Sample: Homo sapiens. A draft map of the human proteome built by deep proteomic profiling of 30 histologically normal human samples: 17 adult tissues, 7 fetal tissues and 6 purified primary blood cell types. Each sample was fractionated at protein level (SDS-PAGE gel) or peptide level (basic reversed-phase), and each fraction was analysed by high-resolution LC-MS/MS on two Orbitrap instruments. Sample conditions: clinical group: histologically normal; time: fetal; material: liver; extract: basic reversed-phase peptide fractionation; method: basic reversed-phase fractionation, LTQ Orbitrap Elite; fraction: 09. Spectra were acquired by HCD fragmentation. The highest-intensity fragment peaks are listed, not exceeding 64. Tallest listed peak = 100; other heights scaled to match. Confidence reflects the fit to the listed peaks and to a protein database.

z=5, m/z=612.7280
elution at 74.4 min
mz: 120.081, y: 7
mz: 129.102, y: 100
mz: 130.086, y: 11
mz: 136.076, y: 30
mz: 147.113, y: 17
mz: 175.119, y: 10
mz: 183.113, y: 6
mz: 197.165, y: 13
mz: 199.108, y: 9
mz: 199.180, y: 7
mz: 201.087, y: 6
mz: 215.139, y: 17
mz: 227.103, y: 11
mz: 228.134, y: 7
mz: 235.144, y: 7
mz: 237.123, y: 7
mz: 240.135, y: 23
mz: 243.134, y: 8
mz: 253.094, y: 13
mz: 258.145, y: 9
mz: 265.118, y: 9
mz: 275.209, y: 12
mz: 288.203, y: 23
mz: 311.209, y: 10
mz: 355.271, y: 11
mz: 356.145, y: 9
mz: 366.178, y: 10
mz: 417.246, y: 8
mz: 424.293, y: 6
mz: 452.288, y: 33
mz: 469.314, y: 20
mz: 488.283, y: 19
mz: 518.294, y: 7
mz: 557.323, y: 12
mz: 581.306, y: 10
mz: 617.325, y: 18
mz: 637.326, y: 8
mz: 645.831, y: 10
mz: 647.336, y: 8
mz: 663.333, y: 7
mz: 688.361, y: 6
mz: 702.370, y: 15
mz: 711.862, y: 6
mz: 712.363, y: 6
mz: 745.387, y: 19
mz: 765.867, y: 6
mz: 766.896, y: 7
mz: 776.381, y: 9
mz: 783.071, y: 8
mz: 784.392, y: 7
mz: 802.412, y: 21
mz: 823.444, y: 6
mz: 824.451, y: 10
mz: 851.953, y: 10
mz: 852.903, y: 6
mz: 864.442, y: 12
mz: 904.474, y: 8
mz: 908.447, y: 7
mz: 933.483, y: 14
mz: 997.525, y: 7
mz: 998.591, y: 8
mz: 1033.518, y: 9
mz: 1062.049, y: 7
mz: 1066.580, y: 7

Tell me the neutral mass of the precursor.
3058.604 Da, calculated as (m/z − 1.00728) × 5.

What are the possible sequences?
KILNPEEIEKYVAEIEKEKEENEKK
Conf.: 99%

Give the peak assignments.
y1-18 (129.10), y1-17 (130.09), imm(Y) (136.08), y1 (147.11), y2 (275.21), b3 (355.27), PEE internal (356.15), b4-17 (452.29), b4 (469.31), y4 (518.29), y9(2+) (581.31), y10(2+) (645.83), y5 (647.34), y11(2+) (702.37), y12(2+) (766.90), y6 (776.38), y13(2+) (802.41), b7 (824.45), y14(2+) (851.95), y21(3+) (864.44), y7 (904.47), y15(2+) (933.48), y16(2+) (997.53), y8 (1033.52), y17(2+) (1062.05), b9 (1066.58)